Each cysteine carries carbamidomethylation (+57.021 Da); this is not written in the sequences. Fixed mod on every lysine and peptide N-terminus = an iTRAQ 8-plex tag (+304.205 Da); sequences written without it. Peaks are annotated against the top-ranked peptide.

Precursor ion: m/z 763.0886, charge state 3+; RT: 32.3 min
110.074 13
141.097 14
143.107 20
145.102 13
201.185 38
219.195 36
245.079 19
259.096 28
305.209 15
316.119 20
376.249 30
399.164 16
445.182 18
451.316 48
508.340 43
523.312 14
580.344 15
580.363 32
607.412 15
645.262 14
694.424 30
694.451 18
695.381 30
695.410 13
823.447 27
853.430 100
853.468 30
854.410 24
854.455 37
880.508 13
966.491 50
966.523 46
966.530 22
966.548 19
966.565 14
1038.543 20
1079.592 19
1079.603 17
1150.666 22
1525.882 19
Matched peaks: y1 at 451.316; y2 at 580.363; y3 at 695.381; y4 at 823.447; b1 at 376.249; b2 at 523.312; b3 at 580.344; b6 at 853.430; b7 at 966.523; b8 at 1079.603
Interpretation: AFGASDIIAVDVQDEK selected as M+1, high, 90%
Elemental formula: C87[13C]14H164N24[15N]2O33; Calculated monoisotopic mass: 2285.2365 Da; Share of listed intensity explained: 35%; Backbone bonds with an ion: 10 of 15; Order not shown by the fragments: A4-D6, A9-V12

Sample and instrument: The sample under study is from Arachis hypogaea. Conditions of this sample: run type: fraction series; material: shell; extract: high-pH reversed-phase peptide fraction; itraq channels: mixed treatment conditions. Proteins were cut into peptides with trypsin. Data were collected on TripleTOF 5600.